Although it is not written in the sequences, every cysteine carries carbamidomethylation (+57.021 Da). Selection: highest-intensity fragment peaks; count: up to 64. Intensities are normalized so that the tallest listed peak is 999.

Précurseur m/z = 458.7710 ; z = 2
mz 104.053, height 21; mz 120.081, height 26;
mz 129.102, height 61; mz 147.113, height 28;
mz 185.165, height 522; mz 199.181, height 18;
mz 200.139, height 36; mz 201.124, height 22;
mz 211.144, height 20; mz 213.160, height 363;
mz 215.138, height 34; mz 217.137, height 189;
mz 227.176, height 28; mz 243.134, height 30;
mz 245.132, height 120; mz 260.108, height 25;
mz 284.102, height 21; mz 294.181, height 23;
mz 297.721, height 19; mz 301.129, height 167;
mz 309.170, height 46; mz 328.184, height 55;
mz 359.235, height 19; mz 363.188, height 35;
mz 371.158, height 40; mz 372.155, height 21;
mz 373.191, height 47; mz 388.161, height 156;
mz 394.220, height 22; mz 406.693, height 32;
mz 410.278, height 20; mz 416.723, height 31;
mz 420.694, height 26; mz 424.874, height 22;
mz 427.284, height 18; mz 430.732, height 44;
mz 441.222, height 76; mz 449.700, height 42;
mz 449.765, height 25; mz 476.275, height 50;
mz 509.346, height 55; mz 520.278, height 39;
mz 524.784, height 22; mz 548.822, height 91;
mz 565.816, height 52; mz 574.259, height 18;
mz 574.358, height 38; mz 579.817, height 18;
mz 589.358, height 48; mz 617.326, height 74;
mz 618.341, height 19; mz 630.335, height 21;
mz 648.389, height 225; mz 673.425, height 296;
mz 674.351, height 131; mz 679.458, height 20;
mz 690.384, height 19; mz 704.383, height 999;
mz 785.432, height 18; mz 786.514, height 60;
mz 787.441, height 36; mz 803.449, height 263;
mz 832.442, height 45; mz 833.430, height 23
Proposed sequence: IVDLLSEK
Probability correct: 99%
Chemical formula: C41H73N9O14
Calculated monoisotopic mass: 915.5277 Da
Explained intensity: 48%
Bond coverage: 6 of 7
Residues the ladder does not order: S6-E7
Ions assigned: 129.10 y1-H2O, 147.11 y1, 185.17 a2, 199.18 int. LL-CO, 201.12 int. LS, 213.16 b2, 227.18 int. LL, 328.18 b3, 363.19 y3, 449.77 precursor-H2O++, 476.28 y4, 589.36 y5, 704.38 y6, 785.43 y7-H2O, 803.45 y7

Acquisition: Ions fragmented via HCD. No biological sample was used; the peptides were synthesised.